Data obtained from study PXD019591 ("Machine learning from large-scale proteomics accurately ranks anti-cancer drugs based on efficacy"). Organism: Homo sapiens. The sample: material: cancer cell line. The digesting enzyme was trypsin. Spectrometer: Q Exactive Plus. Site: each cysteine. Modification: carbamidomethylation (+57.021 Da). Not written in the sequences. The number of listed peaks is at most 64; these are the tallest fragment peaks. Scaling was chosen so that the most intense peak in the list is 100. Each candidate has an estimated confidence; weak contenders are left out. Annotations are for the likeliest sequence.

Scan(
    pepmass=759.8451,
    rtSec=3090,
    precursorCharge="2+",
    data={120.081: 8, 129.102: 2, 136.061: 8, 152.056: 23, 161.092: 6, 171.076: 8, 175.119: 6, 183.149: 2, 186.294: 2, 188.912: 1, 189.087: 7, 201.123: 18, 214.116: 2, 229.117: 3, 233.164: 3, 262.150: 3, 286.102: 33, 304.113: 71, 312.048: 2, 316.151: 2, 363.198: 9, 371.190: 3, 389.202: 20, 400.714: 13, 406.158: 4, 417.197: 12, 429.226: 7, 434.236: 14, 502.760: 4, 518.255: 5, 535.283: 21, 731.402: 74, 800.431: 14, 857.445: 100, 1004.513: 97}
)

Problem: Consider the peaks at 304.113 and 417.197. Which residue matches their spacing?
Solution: The gap comes to 113.084. The residue that fits is leucine or isoleucine (L/I), residue mass 113.084.

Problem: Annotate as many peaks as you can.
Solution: 175.119 = y(1)+ +R, 262.150 = y(2)+ +S, 363.198 = y(3)+ +T, 434.236 = y(4)+ +A, 535.283 = y(5)+ +T, 731.402 = y(7)+ +PV, 189.087 = b(2)+ +TS, 304.113 = b(3)+ +D, 417.197 = b(4)+ +I, 518.255 = y(5)-NH3+, 800.431 = y(8)-H3PO4+, 400.714 = y(8)-H3PO4++, 857.445 = y(9)-H3PO4+, 429.226 = y(9)-H3PO4++, 1004.513 = y(10)-H3PO4+, 502.760 = y(10)-H3PO4++, 171.076 = b(2)-H2O+, 286.102 = b(3)-H2O+, 161.092 = a(2)+, 389.202 = a(4)+, 201.123 = internal VT, 229.117 = internal DI, 316.151 = internal SDI, 120.081 = immonium F

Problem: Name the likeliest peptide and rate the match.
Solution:
#1 TSDIFGS(+79.97)PVTATSR - firm, 99%

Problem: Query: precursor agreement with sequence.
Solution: Since the calculated m/z is 759.8454, the error works out to -0.4 ppm.

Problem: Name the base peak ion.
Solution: At m/z 857.445: y(9)-H3PO4+, corresponding to the last 9 residues (GSPVTATSR), charge 1+ after loss of phosphoric acid.

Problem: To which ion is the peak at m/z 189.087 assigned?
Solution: The annotation at m/z 189.087 is b(2)+, which stands for the first 2 residues (TS), charge 1+.